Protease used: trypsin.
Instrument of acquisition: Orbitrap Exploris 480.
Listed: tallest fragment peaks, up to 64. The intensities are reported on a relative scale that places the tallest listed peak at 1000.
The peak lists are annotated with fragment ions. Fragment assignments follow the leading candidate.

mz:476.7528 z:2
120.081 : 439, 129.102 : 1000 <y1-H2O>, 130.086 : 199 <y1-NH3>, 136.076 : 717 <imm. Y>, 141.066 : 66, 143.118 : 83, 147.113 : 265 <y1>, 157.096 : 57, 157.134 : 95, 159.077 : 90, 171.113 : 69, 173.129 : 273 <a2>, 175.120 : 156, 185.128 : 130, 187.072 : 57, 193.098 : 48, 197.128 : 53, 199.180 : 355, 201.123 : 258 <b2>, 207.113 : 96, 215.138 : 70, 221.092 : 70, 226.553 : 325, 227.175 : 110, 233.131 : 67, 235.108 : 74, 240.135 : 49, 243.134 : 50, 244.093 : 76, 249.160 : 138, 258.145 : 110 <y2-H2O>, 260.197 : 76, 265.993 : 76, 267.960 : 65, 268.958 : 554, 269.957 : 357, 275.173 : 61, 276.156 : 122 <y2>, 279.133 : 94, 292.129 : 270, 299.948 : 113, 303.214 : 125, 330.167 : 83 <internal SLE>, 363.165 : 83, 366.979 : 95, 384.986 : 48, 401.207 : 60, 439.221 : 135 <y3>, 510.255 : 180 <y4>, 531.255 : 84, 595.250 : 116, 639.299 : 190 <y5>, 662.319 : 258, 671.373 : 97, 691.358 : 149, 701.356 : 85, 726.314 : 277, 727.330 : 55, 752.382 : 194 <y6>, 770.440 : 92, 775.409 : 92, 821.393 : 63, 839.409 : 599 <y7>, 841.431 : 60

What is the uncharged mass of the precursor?
Neutral mass: 951.491 Da; formula: (m/z − 1.00728) × 2.

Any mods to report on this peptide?
The answer is no.

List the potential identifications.
1. ISLEAYEK, probability 0.99

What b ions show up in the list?
b2.